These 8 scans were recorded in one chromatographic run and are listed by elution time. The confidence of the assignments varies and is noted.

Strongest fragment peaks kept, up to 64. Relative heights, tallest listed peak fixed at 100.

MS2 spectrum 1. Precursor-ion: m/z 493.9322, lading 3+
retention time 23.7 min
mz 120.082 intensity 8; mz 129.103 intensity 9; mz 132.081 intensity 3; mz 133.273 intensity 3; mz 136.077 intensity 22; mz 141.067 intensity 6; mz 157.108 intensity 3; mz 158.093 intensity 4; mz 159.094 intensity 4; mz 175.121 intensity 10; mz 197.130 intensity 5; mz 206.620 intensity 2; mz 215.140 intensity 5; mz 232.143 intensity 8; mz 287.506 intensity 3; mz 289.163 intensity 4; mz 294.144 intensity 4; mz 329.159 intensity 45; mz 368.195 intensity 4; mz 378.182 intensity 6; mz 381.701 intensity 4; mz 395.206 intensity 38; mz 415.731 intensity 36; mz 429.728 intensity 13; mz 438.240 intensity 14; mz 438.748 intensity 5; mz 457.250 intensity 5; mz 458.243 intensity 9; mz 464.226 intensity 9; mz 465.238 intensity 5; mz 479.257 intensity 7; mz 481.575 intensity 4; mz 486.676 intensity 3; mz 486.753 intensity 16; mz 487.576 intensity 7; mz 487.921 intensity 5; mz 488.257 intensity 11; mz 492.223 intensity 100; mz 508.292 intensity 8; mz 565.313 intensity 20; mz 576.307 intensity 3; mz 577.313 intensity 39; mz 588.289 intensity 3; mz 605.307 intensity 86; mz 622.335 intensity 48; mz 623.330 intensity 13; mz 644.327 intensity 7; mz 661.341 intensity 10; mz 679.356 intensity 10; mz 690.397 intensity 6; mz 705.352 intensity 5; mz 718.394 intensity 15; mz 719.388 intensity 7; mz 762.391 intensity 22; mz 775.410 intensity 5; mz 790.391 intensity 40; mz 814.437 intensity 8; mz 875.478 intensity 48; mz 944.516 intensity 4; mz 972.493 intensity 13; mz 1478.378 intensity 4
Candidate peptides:
- RGDYILT(-18.01)GGGIYGR (prob. 90%)
Formula: C66H102N20O19 | Share of listed intensity explained: 75% | Residues whose order the peaks leave open: R1-D3
Matched peaks:
mz,ion
492.223,b_4
605.307,b_5
875.478,y_9
622.335,y_6
329.159,b_3
577.313,a_5
395.206,y_3
762.391,y_8
136.077,imm. Y
565.313,y_5
486.753,b_10^2
718.394,b_6
438.240,y_9^2
972.493,b_10
429.728,b_8^2
488.257,precursor-NH3^3
175.121,y_1
679.356,y_7
458.243,b_9^2
464.226,a_4
232.143,y_2
508.292,y_4
644.327,b_13-H2O^2
141.067,internal T(-18.01)G
690.397,a_6
378.182,y_3-NH3
487.921,precursor-H2O^3
197.130,internal LT(-18.01)
381.701,y_8^2
158.093,y_1-NH3
588.289,b_5-NH3
157.108,y_1-H2O

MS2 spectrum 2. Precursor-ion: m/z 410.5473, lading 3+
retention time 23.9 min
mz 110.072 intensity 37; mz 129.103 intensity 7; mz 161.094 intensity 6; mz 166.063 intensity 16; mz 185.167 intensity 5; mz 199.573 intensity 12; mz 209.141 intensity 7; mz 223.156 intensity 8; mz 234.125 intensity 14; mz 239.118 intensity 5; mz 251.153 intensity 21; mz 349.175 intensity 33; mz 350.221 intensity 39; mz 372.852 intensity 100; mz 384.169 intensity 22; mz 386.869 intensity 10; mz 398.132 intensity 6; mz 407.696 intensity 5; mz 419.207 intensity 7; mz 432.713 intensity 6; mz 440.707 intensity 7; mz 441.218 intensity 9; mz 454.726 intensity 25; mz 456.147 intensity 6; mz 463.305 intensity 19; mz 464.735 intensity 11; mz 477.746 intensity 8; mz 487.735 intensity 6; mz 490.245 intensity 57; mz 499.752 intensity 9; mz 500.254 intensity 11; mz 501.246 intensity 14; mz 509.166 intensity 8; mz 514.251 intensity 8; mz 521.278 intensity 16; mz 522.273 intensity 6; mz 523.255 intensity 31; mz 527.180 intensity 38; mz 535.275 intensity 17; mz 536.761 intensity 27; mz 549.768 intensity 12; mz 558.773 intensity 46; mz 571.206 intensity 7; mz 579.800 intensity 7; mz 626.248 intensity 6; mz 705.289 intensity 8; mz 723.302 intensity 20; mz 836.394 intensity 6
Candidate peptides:
- IHVLPVETAAAA, carrying a calcium ion in place of two protons (+37.947 Da) at an undetermined site (prob. 90%)
Matched peaks:
mz,ion
372.852,y_11^3
558.773,y_11^2
350.221,b_3
110.072,imm. H
251.153,b_2
463.305,b_4
535.275,b_10^2
549.768,y_11-H2O^2
500.254,b_9^2 iso1
499.752,b_9^2
223.156,a_2
571.206,y_6
161.094,y_2

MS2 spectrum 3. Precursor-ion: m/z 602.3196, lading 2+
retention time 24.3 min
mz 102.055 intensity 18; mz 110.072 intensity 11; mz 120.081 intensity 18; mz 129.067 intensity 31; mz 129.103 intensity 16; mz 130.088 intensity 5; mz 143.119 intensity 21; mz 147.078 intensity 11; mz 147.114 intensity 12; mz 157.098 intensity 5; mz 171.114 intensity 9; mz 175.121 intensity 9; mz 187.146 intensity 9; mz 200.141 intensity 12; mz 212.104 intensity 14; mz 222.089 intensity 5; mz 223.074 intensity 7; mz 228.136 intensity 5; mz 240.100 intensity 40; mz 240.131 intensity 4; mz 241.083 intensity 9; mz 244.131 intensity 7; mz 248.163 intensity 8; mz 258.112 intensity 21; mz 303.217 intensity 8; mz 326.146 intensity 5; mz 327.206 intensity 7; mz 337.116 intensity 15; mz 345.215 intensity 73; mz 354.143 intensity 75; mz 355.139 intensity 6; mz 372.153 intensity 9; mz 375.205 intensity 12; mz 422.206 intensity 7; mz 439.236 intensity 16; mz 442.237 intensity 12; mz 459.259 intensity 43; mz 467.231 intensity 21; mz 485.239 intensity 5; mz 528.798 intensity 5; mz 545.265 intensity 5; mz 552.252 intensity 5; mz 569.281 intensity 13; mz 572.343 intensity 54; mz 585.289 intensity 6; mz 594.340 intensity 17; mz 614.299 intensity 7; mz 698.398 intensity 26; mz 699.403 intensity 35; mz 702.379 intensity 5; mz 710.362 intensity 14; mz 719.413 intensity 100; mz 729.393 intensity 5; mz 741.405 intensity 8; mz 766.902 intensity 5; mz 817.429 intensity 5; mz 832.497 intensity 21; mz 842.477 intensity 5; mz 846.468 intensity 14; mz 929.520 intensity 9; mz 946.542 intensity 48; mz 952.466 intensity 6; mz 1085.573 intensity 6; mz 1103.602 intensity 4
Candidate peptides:
- EQNLFLNPTK (prob. 90%)
Formula: C54H86N14O17 | Share of listed intensity explained: 65% | Residues whose order the peaks leave open: E1-Q2
Matched peaks:
mz,ion
719.413,y_6
354.143,b_3-H2O
345.215,y_3
572.343,y_5
946.542,y_8
459.259,y_4
240.100,b_2-H2O
832.497,y_7
258.112,b_2
467.231,b_4-H2O
120.081,imm. F
102.055,a_1
129.103,y_1-H2O
212.104,internal NP
200.141,internal NL-CO
442.237,y_4-NH3
147.114,y_1
375.205,internal NLF
929.520,y_8-NH3
241.083,b_2-NH3
372.153,b_3
248.163,y_2
327.206,y_3-H2O
614.299,b_5-H2O
228.136,internal NL
130.088,y_1-NH3
485.239,b_4
528.798,y_9-H2O^2

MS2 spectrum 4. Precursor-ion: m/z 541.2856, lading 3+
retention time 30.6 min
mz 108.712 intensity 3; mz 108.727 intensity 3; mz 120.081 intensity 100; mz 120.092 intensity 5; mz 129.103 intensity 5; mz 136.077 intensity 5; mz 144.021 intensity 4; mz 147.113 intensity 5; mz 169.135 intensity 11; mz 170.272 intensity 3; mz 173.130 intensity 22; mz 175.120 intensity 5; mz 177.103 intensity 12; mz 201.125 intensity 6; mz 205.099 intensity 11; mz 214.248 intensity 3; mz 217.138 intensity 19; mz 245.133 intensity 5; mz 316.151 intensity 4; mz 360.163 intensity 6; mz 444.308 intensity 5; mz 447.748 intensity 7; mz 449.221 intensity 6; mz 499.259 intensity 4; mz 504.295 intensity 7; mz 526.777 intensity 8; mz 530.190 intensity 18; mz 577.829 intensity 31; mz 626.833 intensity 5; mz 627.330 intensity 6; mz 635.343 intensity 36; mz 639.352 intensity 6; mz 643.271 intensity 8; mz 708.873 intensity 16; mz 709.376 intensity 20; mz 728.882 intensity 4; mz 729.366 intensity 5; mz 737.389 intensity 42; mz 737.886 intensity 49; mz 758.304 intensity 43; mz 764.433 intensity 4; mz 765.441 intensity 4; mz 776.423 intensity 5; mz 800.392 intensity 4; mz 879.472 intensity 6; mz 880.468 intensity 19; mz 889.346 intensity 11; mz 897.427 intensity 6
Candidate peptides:
- FGFDFITHPDRLR isolated at M+1 (prob. 99%)
Formula: C76H109N21O19 | Share of listed intensity explained: 58% | Residues whose order the peaks leave open: T7-D10, R11-L12
Matched peaks:
mz,ion
120.081,imm. F
737.886,y_12^2 iso1
737.389,y_12^2
635.343,y_10^2
577.829,y_9^2
709.376,y_11^2 iso1
708.873,y_11^2
177.103,a_2
205.099,b_2
447.748,y_7^2
504.295,y_8^2
627.330,y_10-NH3^2 iso1
626.833,y_10-NH3^2
444.308,y_3
776.423,y_6-NH3
175.120,y_1
728.882,y_12-NH3^2

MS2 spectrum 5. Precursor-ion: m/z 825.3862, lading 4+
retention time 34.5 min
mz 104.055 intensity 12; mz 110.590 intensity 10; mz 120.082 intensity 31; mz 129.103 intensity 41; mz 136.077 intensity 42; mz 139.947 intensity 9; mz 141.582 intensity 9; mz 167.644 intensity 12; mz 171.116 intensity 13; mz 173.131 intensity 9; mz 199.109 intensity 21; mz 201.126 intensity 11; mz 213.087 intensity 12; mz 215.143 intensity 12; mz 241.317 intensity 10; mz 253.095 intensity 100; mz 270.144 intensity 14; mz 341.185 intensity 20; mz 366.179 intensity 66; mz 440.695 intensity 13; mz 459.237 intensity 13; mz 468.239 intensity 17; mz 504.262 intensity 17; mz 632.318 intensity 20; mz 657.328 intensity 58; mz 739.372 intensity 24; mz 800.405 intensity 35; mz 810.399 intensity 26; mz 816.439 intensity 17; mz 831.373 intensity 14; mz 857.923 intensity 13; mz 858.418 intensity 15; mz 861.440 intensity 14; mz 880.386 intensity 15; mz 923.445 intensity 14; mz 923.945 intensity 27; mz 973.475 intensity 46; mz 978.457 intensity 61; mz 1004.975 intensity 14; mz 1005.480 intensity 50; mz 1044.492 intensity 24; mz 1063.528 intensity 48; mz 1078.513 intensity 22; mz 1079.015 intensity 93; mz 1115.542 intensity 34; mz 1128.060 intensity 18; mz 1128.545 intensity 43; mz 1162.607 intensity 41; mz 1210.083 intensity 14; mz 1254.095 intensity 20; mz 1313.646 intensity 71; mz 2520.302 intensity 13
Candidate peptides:
- DHIPDSQSYVFYMDIRSPGKMYDEFTR isolated at M+1 (prob. 90%)
Formula: C147H213N37O46S2 | Share of listed intensity explained: 40% | Residues whose order the peaks leave open: D1-H2, P4-S8, Y9-V10, I15-R27
Matched peaks:
mz,ion
253.095,b_2
1079.015,y_17^2 iso1
366.179,b_3
1005.480,y_16^2 iso1
136.077,imm. Y
800.405,y_13^2
120.082,imm. F
923.945,y_15^2 iso1
1078.513,y_17^2
880.386,b_8
858.418,y_14^2 iso1
923.445,y_15^2
1004.975,y_16^2
440.695,b_8^2
857.923,y_14^2
104.055,imm. M

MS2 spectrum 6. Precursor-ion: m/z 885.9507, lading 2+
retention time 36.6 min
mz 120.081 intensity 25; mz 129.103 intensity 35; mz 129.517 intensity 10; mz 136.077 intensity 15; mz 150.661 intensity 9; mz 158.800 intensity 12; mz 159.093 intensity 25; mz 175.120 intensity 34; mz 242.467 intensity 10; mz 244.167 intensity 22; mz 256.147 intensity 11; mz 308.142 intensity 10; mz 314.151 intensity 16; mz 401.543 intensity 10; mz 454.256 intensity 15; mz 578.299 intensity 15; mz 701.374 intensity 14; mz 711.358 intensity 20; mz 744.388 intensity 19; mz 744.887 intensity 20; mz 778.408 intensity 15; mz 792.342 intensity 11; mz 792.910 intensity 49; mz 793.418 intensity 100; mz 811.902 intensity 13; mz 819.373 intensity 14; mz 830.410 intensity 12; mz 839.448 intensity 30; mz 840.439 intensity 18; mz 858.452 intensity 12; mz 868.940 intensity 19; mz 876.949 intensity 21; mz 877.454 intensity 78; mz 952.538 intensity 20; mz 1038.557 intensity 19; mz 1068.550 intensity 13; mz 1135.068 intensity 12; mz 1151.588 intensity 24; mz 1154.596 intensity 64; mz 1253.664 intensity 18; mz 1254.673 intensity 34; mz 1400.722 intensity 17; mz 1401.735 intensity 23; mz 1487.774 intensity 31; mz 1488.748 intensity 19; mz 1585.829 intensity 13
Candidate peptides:
- WPSFVSDIKQEAAHR (prob. 99%)
Formula: C80H119N23O23 | Share of listed intensity explained: 40% | Termini: one end was not made by the enzyme | Residues whose order the peaks leave open: S3-F4, S6-D7, Q10-E11, A12-H14
Matched peaks:
mz,ion
1154.596,y_10
792.910,y_14^2
175.120,y_1
1487.774,y_13
839.448,y_7
159.093,imm. W
120.081,imm. F
876.949,precursor-H2O^2
952.538,y_8
744.887,y_13^2 iso1
711.358,y_6
744.388,y_13^2
1253.664,y_11
454.256,y_4
819.373,b_7
256.147,a_2

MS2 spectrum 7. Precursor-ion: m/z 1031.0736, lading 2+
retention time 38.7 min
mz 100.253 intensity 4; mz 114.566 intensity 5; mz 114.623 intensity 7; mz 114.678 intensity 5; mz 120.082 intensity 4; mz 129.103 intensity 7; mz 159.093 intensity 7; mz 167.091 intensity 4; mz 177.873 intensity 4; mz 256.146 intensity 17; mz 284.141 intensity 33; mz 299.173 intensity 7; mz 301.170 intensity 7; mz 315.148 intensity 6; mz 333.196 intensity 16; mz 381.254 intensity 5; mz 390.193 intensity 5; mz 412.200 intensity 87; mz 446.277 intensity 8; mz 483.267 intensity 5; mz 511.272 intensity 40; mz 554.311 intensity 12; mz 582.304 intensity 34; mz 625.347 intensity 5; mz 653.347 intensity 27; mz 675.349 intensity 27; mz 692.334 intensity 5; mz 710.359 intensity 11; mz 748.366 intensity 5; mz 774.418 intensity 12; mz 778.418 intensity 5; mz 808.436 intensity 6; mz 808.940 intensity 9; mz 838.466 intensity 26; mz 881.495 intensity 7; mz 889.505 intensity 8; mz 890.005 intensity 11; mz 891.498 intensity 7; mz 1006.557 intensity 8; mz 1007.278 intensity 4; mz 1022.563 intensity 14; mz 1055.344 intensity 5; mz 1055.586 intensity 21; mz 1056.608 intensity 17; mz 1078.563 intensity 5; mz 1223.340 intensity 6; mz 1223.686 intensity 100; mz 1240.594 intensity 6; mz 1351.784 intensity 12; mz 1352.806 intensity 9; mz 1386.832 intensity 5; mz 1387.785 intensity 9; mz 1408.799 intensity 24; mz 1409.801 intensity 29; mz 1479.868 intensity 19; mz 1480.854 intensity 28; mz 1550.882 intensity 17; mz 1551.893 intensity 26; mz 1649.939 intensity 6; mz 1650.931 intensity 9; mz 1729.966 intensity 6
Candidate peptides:
- PWQVAAGKPAPALVGGDLWK (prob. 99%)
Formula: C98H149N25O24 | Share of listed intensity explained: 78% | Termini: one end was not made by the enzyme | Residues whose order the peaks leave open: P1-W2, P9-A10, P11-L13, G15-D17, W19-K20
Matched peaks:
mz,ion
1223.686,y_12
412.200,b_3
511.272,b_4
582.304,b_5
284.141,b_2
1409.801,y_14 iso1
675.349,y_6
653.347,b_6
1551.893,y_16 iso1
838.466,b_8
1408.799,y_14
1055.586,y_10
1550.882,y_16
256.146,a_2
333.196,y_2
1022.563,precursor-NH3^2
554.311,a_5
774.418,y_7
1351.784,y_13
890.005,y_18^2 iso1
710.359,b_7
808.940,b_17^2 iso1
1650.931,y_17 iso1
889.505,y_18^2
1006.557,b_10
446.277,y_3
129.103,y_1-H2O
159.093,imm. W
299.173,internal QVA
808.436,b_17^2
315.148,internal WQ
1649.939,y_17
625.347,a_6
381.254,internal PALV

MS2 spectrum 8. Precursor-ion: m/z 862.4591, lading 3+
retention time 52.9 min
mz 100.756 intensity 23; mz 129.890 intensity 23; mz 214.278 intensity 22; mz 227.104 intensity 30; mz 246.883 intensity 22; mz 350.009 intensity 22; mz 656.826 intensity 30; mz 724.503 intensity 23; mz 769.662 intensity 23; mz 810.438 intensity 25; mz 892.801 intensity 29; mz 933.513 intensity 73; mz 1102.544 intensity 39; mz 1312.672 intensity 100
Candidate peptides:
- EIHIVGGLNPELPLEYYLDMLR isolated at M+1 (prob. 60%)
- anything else (prob. 40%)
Matched peaks:
mz,ion
1312.672,y_10
933.513,b_9
1102.544,y_8
656.826,y_10^2
227.104,internal PE

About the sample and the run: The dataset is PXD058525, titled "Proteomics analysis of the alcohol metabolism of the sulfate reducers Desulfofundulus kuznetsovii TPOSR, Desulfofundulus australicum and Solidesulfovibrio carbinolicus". The sample: material: cells; genotype: wild type; treatment: electron donor: ethanol; dose: 20 mM; medium: sulfate basal medium with cobalt and vitamin B12; time: mid-exponential phase. For digestion, trypsin was used. Precursors were fragmented using HCD; instrument: Orbitrap Exploris 480.